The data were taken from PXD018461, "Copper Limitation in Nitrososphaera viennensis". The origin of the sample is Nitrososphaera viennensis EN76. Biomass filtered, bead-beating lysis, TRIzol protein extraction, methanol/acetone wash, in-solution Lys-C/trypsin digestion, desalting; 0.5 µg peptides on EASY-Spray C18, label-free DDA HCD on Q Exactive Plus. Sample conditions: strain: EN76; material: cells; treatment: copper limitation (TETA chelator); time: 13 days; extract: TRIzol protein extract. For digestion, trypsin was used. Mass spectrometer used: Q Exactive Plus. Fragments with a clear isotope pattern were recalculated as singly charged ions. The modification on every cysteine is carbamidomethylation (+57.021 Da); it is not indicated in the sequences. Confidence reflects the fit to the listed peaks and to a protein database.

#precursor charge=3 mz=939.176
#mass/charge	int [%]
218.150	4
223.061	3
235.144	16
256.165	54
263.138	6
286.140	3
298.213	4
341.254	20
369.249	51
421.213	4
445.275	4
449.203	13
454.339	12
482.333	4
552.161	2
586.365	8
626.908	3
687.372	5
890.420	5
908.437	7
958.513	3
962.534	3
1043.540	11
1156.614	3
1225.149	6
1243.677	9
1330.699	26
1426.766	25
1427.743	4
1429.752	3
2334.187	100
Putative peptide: LAALLPNMLHESVPAGKDEKDNVVVR
Posterior probability: 60%
Measured neutral mass: 2814.506 Da
Peak labels:
256.17: b3
298.21: internal ALL
341.25: a4
369.25: b4
454.34: a5
482.33: b5
586.37: y5
1426.77: y13
2334.19: y21